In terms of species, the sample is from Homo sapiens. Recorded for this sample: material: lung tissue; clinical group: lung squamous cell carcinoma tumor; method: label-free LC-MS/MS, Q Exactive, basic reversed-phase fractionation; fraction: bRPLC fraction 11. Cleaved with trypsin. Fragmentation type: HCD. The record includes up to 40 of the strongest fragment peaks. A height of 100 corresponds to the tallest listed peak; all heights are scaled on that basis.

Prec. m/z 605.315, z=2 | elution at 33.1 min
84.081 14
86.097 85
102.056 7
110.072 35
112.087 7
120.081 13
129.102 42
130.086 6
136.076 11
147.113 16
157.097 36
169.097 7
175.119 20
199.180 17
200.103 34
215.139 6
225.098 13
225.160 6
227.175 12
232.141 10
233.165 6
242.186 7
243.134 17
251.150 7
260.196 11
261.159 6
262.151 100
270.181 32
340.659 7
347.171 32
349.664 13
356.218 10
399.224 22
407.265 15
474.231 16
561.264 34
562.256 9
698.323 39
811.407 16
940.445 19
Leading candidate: [+43.0058]-LIELHSPDSR, 0.99
Chemical formula: C51H84N16O18
Theoretical neutral mass: 1208.6150 Da
Share of listed intensity explained: 72%
Backbone bonds with an ion: 8 of 9
Protein match: Beta-2-syntrophin (SNTB2, Q13425)
Residues: 266-275
Measured neutral mass: 1208.615 Da
Order not fixed by the main ion series: P7-D8
Peaks accounted for: 175.119 is y1, 262.151 is y2, 474.231 is y4, 561.264 is y5, 698.323 is y6, 349.664 is y6^2, 811.407 is y7, 940.445 is y8, 157.097 is b1, 270.181 is b2, 399.224 is b3, 340.659 is y6-H2O^2, 129.102 is a1, 242.186 is a2, 215.139 is int. IE-CO, 225.098 is int. HS, 243.134 is int. IE, 251.150 is int. LH, 356.218 is int. IEL, 86.097 is imm. L/I, 102.056 is imm. E, 110.072 is imm. H, 112.087 is imm. R-NH3